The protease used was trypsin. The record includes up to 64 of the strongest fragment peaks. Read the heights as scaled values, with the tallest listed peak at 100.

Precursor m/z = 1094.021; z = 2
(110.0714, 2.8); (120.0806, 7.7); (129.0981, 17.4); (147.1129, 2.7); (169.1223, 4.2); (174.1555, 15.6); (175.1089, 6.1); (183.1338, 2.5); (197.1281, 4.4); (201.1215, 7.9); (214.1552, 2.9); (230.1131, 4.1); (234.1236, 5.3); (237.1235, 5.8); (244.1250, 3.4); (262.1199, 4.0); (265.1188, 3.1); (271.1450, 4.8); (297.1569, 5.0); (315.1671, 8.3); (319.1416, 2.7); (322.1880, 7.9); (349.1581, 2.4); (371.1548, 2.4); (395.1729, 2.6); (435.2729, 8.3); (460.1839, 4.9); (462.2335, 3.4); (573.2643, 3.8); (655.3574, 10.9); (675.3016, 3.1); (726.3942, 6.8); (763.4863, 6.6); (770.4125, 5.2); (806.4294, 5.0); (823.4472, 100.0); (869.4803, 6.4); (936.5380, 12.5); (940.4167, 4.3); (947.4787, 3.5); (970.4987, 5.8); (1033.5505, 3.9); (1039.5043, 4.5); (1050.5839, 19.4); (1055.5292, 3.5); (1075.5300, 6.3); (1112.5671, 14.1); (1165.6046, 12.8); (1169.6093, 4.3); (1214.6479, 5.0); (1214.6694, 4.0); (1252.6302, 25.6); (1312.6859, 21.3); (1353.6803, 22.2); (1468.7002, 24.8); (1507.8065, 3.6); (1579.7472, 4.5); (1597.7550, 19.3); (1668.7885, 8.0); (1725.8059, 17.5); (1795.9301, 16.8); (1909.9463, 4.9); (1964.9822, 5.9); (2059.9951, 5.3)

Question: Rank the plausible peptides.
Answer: LSNFGAEDTSDNLPAGYIFR (prob. 99%)

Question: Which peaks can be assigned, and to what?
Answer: 120.0806 (imm. F); 201.1215 (b2); 234.1236 (int NF-CO); 262.1199 (int NF); 297.1569 (b3-H2O); 315.1671 (b3); 319.1416 (int NFG); 322.1880 (y2); 435.2729 (y3); 462.2335 (b4); 573.2643 (b6-NH3); 655.3574 (y5); 726.3942 (y6); 806.4294 (y7-NH3); 823.4472 (y7); 936.5380 (y8); 1033.5505 (y9-NH3); 1050.5839 (y9); 1165.6046 (y10); 1252.6302 (y11); 1353.6803 (y12); 1468.7002 (y13); 1579.7472 (y14-H2O); 1597.7550 (y14); 1668.7885 (y15); 1725.8059 (y16)

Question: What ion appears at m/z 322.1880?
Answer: You are looking at y2 at m/z 322.1880, which corresponds to the last 2 residues (FR), charge 1+.